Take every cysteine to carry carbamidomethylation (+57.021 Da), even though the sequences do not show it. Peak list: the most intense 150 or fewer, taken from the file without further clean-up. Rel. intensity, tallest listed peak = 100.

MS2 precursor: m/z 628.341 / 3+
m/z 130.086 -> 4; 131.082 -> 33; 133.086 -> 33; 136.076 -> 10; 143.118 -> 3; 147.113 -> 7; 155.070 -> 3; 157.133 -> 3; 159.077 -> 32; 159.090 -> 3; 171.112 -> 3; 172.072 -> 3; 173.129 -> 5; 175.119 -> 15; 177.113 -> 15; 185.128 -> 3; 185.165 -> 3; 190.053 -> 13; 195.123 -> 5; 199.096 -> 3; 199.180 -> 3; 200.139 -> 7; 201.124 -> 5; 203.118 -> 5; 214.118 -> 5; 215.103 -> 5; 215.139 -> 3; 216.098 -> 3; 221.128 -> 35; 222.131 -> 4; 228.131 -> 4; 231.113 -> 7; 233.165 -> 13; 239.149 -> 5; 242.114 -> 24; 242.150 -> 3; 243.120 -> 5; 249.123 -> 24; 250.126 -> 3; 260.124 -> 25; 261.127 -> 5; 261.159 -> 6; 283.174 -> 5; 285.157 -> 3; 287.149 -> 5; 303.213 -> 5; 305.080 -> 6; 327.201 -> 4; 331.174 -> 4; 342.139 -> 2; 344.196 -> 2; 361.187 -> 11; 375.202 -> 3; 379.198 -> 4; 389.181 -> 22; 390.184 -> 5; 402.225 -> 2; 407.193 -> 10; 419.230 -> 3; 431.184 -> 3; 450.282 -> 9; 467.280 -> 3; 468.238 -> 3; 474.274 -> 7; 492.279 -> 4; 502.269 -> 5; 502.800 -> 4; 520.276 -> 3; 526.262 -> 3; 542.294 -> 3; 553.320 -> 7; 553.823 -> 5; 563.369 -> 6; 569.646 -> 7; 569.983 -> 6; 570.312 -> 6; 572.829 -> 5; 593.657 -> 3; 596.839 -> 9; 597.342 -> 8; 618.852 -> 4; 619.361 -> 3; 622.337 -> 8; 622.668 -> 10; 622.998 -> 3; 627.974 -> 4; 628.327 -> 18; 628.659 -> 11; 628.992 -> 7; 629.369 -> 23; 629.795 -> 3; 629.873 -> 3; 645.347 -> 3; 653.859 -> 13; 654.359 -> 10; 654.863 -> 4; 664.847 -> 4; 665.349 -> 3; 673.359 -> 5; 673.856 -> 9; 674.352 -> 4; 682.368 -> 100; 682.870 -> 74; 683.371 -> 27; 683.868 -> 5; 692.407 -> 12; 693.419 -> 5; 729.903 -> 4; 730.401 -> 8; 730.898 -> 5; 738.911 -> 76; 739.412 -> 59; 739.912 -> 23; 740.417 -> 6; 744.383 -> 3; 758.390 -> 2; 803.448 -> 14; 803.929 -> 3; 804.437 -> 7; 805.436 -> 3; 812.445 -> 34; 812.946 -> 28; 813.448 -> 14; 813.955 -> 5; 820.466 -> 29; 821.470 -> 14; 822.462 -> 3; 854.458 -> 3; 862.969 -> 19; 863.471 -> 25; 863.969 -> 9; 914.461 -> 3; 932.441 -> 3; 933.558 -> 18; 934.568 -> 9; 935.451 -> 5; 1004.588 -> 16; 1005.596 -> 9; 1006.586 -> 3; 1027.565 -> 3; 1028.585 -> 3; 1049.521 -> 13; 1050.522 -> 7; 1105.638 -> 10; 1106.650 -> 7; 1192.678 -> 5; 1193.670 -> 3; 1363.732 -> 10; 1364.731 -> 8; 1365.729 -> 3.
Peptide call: ASTFIGNSTAIQELFKR
Confidence in the match: 99%
Runners-up: none in contention
Modified residues: none; Theoretical neutral mass: 1881.9949 Da; Intensity explained: 74%; Source protein: Tubulin beta-6 chain (TUBB6, Q9BUF5); Organism: Homo sapiens; Residues the ladder does not order: A1-S2
Matched peaks: a2+ (131.082); internal IG-CO (143.118); internal AI-CO (157.133); b2+ (159.077); internal IG (171.112); internal GN (172.072); y1+ (175.119); internal AI (185.128); internal TF-CO (221.128); internal TF-CO 13C (222.131); internal TF-H2O (231.113); internal FI-CO (233.165); b3-H2O+ (242.114); internal IQ (242.150); internal TF (249.123); internal TF 13C (250.126); b3+ (260.124); b3+ 13C (261.127); internal FI (261.159); internal IGN (285.157); y2+ (303.213); a4+ (379.198); b4-H2O+ (389.181); b4-H2O+ 13C (390.184); y6-NH3++ (402.225); b4+ (407.193); internal TFIG (419.230); y3+ (450.282); y7++ (467.280); a5+ (492.279); b5-H2O+ (502.269); y8++ (502.800); b5+ (520.276); y9++ (553.320); y9++ 13C (553.823); y4+ (563.369); y10++ (596.839); y10++ 13C (597.342); precursor-H2O+++ (622.337); precursor-NH3+++ (622.668); precursor-NH3+++ 13C (622.998); y11-NH3++ (645.347); y11++ (653.859); y11++ 13C (654.359); y11++ 13C2 (654.863); y12-H2O++ (673.359); y12-NH3++ (673.856); y12-NH3++ 13C (674.352); y12++ (682.368); y12++ 13C (682.870); y12++ 13C2 (683.371); y12++ 13C3 (683.868); y5+ (692.407); y13-H2O++ (729.903); y13-NH3++ (730.401); y13-NH3++ 13C (730.898); y13++ (738.911); y13++ 13C (739.412); y13++ 13C2 (739.912); y13++ 13C3 (740.417); y6-NH3+ (803.448); y14-NH3++ (803.929); y14++ (812.445); y14++ 13C (812.946); y14++ 13C2 (813.448); y14++ 13C3 (813.955); y6+ (820.466); y6+ 13C (821.470); y15-NH3++ (854.458); y15++ (862.969); y15++ 13C (863.471); y15++ 13C2 (863.969); b10-H2O+ (932.441); y7+ (933.558); y7+ 13C (934.568); y8+ (1004.588); y8+ 13C (1005.596); y9+ (1105.638); y9+ 13C (1106.650); y10+ (1192.678); y12+ (1363.732); y12+ 13C (1364.731); y12+ 13C2 (1365.729)

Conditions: Organism of origin: Homo sapiens. Experimental condition: material: glioblastoma cell line cells. Fragmentation method: HCD.